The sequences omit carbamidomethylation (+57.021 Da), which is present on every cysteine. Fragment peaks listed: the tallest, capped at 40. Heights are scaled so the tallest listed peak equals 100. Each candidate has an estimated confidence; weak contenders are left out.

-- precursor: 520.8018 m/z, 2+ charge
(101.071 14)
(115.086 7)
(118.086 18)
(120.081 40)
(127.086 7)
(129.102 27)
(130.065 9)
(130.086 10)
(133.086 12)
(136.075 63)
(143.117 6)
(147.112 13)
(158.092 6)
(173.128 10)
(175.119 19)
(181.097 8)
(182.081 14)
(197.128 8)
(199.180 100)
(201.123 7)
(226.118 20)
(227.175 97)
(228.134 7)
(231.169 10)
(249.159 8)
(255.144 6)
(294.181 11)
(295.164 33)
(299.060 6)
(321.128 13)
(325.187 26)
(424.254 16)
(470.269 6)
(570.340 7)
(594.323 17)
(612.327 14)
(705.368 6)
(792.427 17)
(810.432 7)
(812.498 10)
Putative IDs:
1. VPQVSTPTLV, 99%
Modified residues: none
Mass error: -2.2 ppm
Share of listed intensity explained: 20%
Bonds covered: 6 of 9
Cleavage: one end was not made by the enzyme
Residues the ladder does not order: V1-P2, S5-T6, P7-T8
Assigned peaks: 101.071 is Imm-Q; 118.086 is y1; 197.128 is b2; 231.169 is y2; 325.187 is b3; 424.254 is b4; 594.323 is b6-18; 612.327 is b6; 792.427 is b8-18; 810.432 is b8

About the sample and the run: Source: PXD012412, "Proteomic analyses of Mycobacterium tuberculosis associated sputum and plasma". Species in the dataset: Mycobacterium tuberculosis and Homo sapiens. Experimental condition: extract: FASP tryptic digest. The digestion used trypsin. Which instrument and fragmentation? Q Exactive and HCD.